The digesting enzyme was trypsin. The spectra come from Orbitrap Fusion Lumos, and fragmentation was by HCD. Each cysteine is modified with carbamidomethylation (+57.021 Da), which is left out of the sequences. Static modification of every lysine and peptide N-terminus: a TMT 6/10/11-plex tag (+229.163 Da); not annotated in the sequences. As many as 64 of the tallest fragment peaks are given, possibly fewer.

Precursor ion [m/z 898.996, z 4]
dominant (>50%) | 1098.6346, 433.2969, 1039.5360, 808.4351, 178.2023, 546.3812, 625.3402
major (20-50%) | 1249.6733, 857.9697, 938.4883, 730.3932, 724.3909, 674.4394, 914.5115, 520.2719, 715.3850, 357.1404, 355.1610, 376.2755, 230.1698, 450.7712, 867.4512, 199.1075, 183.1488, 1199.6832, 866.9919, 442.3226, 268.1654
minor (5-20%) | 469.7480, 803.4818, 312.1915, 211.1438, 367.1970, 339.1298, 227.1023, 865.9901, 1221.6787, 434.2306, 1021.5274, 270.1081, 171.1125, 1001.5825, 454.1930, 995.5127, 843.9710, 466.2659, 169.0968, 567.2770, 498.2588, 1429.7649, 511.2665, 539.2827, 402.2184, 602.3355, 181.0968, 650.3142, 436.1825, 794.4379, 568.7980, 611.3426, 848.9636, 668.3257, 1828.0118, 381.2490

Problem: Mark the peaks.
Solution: internal PA at 169.0968, internal AV at 171.1125, internal TP-H2O at 181.0968, internal PL-CO at 183.1488, internal TP at 199.1075, internal PL at 211.1438, internal PE at 227.1023, tag ion at 230.1698, internal PAV at 268.1654, internal PGD at 270.1081, internal TPL at 312.1915, internal PEQ at 355.1610, internal PGDS at 357.1404, internal PTPA at 367.1970, y1 at 376.2755, internal PAVL at 381.2490, b2 at 402.2184, y2 at 433.2969, b6^2 at 434.2306, y6^2 at 450.7712, internal PGDSP at 454.1930, internal PTPAV at 466.2659, b7^2 at 469.7480, b8-H2O^2 at 511.2665, b8^2 at 520.2719, y3 at 546.3812, internal PGDSPI at 567.2770, b9^2 at 568.7980, b4 at 602.3355, b10^2 at 625.3402, y4 at 674.4394, b12-H2O^2 at 715.3850, b12^2 at 724.3909, b5 at 730.3932, y5 at 803.4818, b14^2 at 808.4351, b15-H2O^2 at 848.9636, b15^2 at 857.9697, b6 at 867.4512, b16^2 at 914.5115, b7 at 938.4883, y7 at 1001.5825, b8-H2O at 1021.5274, b8 at 1039.5360, y8 at 1098.6346, y9 at 1199.6832, a10 at 1221.6787, b10 at 1249.6733, b12-H2O at 1429.7649, b16 at 1828.0118

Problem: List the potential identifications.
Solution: GDLSQHATPLPTPAVLPGDSPITPTPEQIGK
ID confidence: 0.99